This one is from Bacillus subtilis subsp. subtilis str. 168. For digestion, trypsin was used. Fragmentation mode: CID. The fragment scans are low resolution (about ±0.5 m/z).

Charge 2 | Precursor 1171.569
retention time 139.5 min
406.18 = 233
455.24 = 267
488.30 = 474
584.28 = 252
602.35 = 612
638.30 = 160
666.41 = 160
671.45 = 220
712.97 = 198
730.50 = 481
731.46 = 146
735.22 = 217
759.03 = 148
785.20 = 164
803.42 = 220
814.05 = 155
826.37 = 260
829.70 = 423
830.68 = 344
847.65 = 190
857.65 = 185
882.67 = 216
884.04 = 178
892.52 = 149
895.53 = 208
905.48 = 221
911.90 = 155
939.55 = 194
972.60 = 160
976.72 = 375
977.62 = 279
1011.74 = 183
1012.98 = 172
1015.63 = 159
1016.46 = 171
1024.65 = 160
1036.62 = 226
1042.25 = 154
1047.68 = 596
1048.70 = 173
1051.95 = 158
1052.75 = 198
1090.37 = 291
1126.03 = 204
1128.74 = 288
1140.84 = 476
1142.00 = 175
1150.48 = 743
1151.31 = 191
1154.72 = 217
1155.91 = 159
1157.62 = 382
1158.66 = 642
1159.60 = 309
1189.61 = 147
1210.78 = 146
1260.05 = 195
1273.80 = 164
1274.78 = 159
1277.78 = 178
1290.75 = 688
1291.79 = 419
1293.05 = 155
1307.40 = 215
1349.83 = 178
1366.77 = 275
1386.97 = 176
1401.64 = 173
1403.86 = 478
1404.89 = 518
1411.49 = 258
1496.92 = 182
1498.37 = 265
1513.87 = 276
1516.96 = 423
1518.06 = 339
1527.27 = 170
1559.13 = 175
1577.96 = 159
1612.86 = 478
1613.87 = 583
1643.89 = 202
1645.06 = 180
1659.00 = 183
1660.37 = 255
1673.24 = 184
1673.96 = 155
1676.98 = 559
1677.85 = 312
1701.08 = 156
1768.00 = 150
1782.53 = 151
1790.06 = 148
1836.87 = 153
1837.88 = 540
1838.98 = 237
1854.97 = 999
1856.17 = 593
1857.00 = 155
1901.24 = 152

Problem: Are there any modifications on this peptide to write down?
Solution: Yes. The peptide carries the following: carbamidomethylation on C6.

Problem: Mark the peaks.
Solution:
y4 488.30
y5 602.35
y6 730.50
y7 829.70
y8 976.72
y9 1047.68
y11 1290.75
y12 1403.86
y13 1516.96
y13++ 759.03
y14 1676.98
y15 1790.06
b5 666.41
b6 826.37
b7 939.55
b8 1052.75
b11 1366.77
b12 1513.87
b13 1612.86
b15 1854.97
y10-NH3 1158.66
b10-H2O 1277.78
a8 or y17++ 1024.65
y6 isotope 731.46
y8 isotope 977.62
y9 isotope 1048.70
y10-NH3 isotope 1159.60
y11 isotope 1291.79
y12 isotope 1404.89
y13 isotope 1518.06
b13 isotope 1613.87
y14 isotope 1677.85
b15 isotope 1856.17

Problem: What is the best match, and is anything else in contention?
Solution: FFEEIC[+57.0215]LLDQAFVKNPDEK
How sure: 99%